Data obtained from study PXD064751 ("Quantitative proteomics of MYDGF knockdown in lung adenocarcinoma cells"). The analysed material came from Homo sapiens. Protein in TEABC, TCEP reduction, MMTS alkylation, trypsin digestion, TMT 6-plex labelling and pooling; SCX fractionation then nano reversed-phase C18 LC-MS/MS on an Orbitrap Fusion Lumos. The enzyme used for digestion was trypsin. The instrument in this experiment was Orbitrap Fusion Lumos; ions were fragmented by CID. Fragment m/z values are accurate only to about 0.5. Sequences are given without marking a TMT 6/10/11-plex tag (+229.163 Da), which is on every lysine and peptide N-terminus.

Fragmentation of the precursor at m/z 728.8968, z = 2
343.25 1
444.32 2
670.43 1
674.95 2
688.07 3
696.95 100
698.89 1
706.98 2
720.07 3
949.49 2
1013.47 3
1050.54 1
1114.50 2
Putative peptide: LTPEQLHSM(ox)R, 0.90
Mods: oxidation on M9
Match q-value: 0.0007
Source protein: Cytochrome c oxidase assembly factor 3 homolog, mitochondrial (COA3, Q9Y2R0)
Position in protein: 30-39
Residues whose order the peaks leave open: P3-E4, Q5-R10
Peak identities: 343.25 (b1), 444.32 (b2), 670.43 (b4), 720.07 (precursor-H2O++), 1013.47 (y8)